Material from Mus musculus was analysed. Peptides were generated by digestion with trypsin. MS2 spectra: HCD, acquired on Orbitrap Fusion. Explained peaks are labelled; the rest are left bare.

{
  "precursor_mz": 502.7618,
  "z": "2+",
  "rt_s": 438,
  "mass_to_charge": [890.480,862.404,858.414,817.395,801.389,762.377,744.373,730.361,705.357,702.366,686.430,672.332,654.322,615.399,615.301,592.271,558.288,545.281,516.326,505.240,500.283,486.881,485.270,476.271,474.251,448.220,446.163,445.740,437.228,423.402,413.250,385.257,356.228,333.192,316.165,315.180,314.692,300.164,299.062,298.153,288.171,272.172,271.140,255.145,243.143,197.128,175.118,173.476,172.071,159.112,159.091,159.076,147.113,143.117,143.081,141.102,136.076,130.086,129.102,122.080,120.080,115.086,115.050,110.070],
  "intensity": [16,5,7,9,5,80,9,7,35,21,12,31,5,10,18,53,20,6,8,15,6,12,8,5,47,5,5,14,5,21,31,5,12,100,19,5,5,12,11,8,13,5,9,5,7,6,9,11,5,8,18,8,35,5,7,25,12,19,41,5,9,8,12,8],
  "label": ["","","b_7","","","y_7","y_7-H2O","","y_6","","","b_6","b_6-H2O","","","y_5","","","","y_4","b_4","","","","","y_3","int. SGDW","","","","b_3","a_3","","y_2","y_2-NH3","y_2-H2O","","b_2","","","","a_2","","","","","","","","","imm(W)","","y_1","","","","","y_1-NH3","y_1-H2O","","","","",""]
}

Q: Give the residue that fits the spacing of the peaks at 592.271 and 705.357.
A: That is a gap of 113.086, so it matches leucine or isoleucine (L/I) (residue mass 113.084).

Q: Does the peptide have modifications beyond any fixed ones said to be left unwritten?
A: Yes. Reportable: a diglycine remnant of ubiquitin on K1.

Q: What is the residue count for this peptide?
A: A total of 8 residues.

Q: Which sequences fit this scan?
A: K[+114.0429]GISGDWK
Conf.: 99%
Also possible: none

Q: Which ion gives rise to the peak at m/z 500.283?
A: Ion: b_4. m/z: 500.283. Corresponds to the first 4 residues (KGIS), charge 1+.

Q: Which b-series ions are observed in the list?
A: b2, b3, b4, b6 and b7.

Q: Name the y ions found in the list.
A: y1, y2, y3, y4, y5, y6 and y7.

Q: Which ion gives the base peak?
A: m/z 333.192 = y_2; the last 2 residues (WK), charge 1+.